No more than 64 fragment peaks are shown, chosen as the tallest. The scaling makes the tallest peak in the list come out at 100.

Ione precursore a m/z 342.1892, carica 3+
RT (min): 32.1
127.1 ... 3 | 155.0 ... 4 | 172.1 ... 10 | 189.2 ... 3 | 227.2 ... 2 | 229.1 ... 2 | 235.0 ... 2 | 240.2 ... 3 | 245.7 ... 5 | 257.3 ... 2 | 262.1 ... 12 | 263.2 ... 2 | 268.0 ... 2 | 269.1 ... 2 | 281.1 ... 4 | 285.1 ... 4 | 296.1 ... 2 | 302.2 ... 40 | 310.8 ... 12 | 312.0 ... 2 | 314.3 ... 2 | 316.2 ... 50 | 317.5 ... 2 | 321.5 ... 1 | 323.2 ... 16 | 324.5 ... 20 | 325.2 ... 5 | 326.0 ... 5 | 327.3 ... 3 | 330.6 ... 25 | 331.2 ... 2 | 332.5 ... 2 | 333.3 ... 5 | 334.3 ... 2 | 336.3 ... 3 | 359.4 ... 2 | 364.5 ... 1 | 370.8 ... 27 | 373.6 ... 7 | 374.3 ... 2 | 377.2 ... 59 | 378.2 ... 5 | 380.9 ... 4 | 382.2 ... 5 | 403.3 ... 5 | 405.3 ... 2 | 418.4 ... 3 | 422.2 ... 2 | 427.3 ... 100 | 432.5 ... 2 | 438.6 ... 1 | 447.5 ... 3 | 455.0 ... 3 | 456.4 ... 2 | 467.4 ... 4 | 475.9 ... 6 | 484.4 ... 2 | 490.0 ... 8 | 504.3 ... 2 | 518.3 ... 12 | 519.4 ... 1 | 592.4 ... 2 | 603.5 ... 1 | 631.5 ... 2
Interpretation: GNIHILDSR [99%]
Modified residues: none; Formula: C43H73N15O14; Error: -0.4 ppm; Cleavages seen: 7 of 8; Protein match: Helicase HerA-like C-terminal domain-containing protein (SAMN02745229_01983, A0A1M5Z3N8); Organism: Butyrivibrio fibrisolvens; Stretches of unproven order: S8-R9
Matched peaks:
y2	262.1
y3	377.2
y4^2	245.7
y5^2	302.2
y6^2	370.8
y7^2	427.3
y8^2	484.4
y8^3	323.2
b2	172.1
b3	285.1
b4	422.2
b6^2	324.5
b7^2	382.2
b2-NH3	155.0
b5-NH3	518.3
y3 iso1	378.2
b5-NH3 iso1	519.4

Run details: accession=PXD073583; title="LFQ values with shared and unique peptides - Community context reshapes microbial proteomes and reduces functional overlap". The sample: medium: YCFA medium. enzyme=trypsin. Frag. method: CID. The fragment scans are low resolution (about ±0.5 m/z).